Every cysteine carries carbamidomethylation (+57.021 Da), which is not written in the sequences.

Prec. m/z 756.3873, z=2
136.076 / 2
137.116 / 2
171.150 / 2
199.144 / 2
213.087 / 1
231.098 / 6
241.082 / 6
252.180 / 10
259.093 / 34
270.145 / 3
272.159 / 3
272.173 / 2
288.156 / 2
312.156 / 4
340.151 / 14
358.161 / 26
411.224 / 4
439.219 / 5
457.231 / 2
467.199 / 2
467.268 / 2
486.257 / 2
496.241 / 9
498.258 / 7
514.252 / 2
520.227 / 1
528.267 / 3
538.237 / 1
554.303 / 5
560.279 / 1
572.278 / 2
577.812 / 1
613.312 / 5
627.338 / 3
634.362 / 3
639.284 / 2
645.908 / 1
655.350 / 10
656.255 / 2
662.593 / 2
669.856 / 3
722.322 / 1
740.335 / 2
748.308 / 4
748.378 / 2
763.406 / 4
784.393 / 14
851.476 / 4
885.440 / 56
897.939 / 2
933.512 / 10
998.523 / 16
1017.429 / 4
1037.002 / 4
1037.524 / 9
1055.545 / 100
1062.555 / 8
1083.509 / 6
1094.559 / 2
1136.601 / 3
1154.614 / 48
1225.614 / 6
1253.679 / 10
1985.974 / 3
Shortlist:
1. EEVVGLTETSSQPK[Label:13C(6)15N(2)] [firm]
PTMs: a heavy SILAC label on K14; Theoretical neutral mass: 1510.7606 Da; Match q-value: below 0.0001; From protein: B-lymphocyte antigen CD20 (MS4A1, P11836); Neutral mass: 1510.760 Da
Assigned peaks:
136.076 / 2 "?"
137.116 / 2 "y1-H2O"
171.150 / 2 "VV-CO internal"
199.144 / 2 "VV internal"
213.087 / 1 "?"
231.098 / 6 "a2"
241.082 / 6 "b2-H2O"
252.180 / 10 "y2"
259.093 / 34 "b2"
270.145 / 3 "?"
272.159 / 3 "GLT internal"
272.173 / 2 "?"
288.156 / 2 "?"
312.156 / 4 "?"
340.151 / 14 "b3-H2O"
358.161 / 26 "b3"
411.224 / 4 "?"
439.219 / 5 "b4-H2O"
457.231 / 2 "b4"
467.199 / 2 "?"
467.268 / 2 "y4"
486.257 / 2 "a5"
496.241 / 9 "b5-H2O"
498.258 / 7 "?"
514.252 / 2 "b5"
520.227 / 1 "?"
528.267 / 3 "?"
538.237 / 1 "?"
554.303 / 5 "y5"
560.279 / 1 "?"
572.278 / 2 "?"
577.812 / 1 "y11(2+)"
613.312 / 5 "?"
627.338 / 3 "b6"
634.362 / 3 "?"
639.284 / 2 "?"
645.908 / 1 "?"
655.350 / 10 "y6"
656.255 / 2 "?"
662.593 / 2 "?"
669.856 / 3 "?"
722.322 / 1 "?"
740.335 / 2 "?"
748.308 / 4 "?"
748.378 / 2 "?"
763.406 / 4 "?"
784.393 / 14 "y7"
851.476 / 4 "?"
885.440 / 56 "y8"
897.939 / 2 "?"
933.512 / 10 "?"
998.523 / 16 "y9"
1017.429 / 4 "?"
1037.002 / 4 "?"
1037.524 / 9 "?"
1055.545 / 100 "y10"
1062.555 / 8 "?"
1083.509 / 6 "?"
1094.559 / 2 "?"
1136.601 / 3 "y11-H2O"
1154.614 / 48 "y11"
1225.614 / 6 "?"
1253.679 / 10 "y12"
1985.974 / 3 "?"

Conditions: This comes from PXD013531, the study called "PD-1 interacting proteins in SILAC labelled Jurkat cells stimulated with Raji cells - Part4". The sample under study is from Homo sapiens. Digestion of the proteins employed trypsin. Spectrometer: Orbitrap Fusion Lumos. Multiply charged fragments may be listed at their singly charged m/z, since the data were charge-deconvoluted.